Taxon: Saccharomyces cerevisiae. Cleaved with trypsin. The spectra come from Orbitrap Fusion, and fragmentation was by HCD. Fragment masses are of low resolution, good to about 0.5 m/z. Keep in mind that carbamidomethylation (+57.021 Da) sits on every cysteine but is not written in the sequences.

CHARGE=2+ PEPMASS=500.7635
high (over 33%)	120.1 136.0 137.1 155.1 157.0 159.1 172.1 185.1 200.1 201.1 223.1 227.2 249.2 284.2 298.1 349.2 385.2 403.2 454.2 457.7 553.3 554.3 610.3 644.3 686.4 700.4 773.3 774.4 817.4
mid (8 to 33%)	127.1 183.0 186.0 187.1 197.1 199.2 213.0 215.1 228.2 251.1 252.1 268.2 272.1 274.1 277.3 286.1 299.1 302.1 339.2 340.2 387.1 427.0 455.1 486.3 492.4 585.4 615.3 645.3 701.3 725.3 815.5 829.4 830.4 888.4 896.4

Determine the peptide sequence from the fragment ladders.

The precursor ion (m/z 500.7635, charge 2+) has a neutral mass of 999.512 Da.

y series, C-terminal end first, starting from the mass of water plus a proton (19.018):
y? 155.1: +136.1 = a gap of unknown composition
y? 268.2: +113.1 = L/I
y? 339.2: +71.0 = A
y? 454.2: +115.0 = D
y? 553.3: +99.1 = V
y? 700.4: +147.1 = F
y? 829.4: +129.0 = E
Final y -> MH+: 171.1 = possibly G + N (order not shown)

These steps get as far as [gap 171.1]EFVDAL[gap 136.1], leaving the gaps open. L is written for L/I.

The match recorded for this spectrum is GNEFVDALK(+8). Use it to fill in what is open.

171.1 Da is GN, whose residues add up to 171.064.
136.1 Da is K(+8), whose residues add up to 136.109.
Total: 999.512 Da calculated, 999.512 Da from the precursor.

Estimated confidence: 99%
Labelled peaks:
120.1,imm. F
155.1,y1
172.1,b2
268.2,y2
277.3,y5++
339.2,y3
454.2,y4
455.1,y4 M+1
553.3,y5
700.4,y6
701.3,y6 M+1
829.4,y7
830.4,y7 M+1